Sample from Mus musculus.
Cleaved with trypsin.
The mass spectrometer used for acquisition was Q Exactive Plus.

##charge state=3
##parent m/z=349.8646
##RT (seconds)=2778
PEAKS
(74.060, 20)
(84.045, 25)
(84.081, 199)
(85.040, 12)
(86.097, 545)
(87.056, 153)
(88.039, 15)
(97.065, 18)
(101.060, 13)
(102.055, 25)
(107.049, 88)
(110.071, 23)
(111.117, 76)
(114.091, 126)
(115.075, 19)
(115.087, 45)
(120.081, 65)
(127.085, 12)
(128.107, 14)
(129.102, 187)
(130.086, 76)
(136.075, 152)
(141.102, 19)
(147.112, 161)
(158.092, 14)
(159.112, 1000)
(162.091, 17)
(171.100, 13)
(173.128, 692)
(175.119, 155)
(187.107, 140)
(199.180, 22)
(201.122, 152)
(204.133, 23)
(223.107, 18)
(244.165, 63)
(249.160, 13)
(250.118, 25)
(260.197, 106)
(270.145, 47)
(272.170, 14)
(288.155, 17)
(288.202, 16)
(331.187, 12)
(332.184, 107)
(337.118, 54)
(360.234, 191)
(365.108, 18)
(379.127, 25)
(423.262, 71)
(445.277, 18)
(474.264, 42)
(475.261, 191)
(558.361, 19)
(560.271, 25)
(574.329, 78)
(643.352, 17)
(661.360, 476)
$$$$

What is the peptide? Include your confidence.
1. SVSLSVDGKR - confident, 99%

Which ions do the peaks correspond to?
84.081: Imm-K-NH3 | 86.097: Imm-L/I | 88.039: Imm-D | 158.092: y1-NH3 | 159.112: a2 | 173.128: int SL-CO | 175.119: y1 | 187.107: b2 | 201.122: int SL | 270.145: int SLS-H2O | 288.155: int SLS | 331.187: y6²⁺ | 360.234: y3 | 475.261: y4 | 574.329: y5 | 643.352: y6-H2O | 661.360: y6

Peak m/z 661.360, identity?
The ion at m/z 661.360 is y6, corresponding to the last 6 residues (SVDGKR), charge 1+.

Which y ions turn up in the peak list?
y1, y3, y4, y5 and y6.

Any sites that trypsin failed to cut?
1 altogether: after K9.

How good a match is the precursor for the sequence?
Against the calculated m/z of 349.8646, the error is 0.0 ppm.